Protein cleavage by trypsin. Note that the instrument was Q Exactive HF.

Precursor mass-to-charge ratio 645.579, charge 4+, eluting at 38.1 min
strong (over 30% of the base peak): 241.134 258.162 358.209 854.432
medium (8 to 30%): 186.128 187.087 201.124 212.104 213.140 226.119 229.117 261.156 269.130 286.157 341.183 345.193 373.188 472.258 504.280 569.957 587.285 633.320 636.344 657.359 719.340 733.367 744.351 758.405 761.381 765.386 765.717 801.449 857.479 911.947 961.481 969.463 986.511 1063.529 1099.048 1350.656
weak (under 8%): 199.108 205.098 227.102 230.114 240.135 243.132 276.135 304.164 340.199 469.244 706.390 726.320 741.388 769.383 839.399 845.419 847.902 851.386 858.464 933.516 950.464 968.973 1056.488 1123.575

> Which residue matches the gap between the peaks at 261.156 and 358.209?
The residue matching the gap of 97.053 is proline (P), residue mass 97.053.

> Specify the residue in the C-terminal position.
Lysine, K.

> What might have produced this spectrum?
WVPAGFIDPDKTEHEVTGLEPNK
Match probability: 99%

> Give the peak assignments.
261.16 [y2] | 358.21 [y3] | 657.36 [y6] | 758.41 [y7] | 857.48 [y8] | 986.51 [y9] | 1123.58 [y10] | 741.39 [y13(2+)] | 961.48 [y17(2+)] | 1063.53 [y19(2+)] | 1099.05 [y20(2+)] | 765.39 [y21(3+)] | 286.16 [b2] | 340.20 [y3-H2O] | 341.18 [y3-NH3] | 469.24 [y4-H2O] | 258.16 [a2] | 226.12 [int PAG] | 276.14 [int AGF] | 373.19 [int PAGF] | 765.72 [y21(3+) 13C]

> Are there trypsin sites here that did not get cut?
1, namely after K11.

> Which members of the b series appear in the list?
b2.